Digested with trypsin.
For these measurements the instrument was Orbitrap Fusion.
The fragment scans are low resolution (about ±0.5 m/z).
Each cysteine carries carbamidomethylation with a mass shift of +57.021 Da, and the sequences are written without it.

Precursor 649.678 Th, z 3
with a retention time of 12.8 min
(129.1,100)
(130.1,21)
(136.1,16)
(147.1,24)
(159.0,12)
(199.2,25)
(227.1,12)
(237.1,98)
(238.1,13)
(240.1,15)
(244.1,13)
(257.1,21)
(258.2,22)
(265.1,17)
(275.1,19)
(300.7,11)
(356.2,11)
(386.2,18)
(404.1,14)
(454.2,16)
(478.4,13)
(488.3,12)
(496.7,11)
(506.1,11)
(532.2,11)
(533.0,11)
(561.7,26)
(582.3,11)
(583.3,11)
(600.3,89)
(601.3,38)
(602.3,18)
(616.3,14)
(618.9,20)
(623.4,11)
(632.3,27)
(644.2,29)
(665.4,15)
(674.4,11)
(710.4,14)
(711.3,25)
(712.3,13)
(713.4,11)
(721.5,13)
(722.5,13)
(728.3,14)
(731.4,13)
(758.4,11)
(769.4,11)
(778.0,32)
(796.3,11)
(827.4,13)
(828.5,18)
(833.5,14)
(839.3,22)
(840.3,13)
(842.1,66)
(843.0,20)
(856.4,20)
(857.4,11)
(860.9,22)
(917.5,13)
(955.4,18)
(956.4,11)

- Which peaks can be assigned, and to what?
  147.1 is y1, 275.1 is y2, 404.1 is y3, 600.3 is y5, 300.7 is y5++, 728.3 is y6, 856.4 is y7, 955.4 is y8, 478.4 is y8++, 721.5 is y12++, 778.0 is y13++, 842.1 is y14++, 265.1 is b2, 496.7 is b8++, 674.4 is b11++, 129.1 is y1-H2O, 257.1 is y2-H2O, 386.2 is y3-H2O, 582.3 is y5-H2O, 710.4 is y6-H2O, 711.3 is y6-NH3, 731.4 is b6-H2O, 665.4 is b11-H2O++, 237.1 is a2, 136.1 is imm(Y), 601.3 is y5 13C, 712.3 is y6-NH3 13C, 857.4 is y7 13C, 956.4 is y8 13C

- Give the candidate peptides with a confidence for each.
  1. TYKLDKDQVQQPVEQK, 99%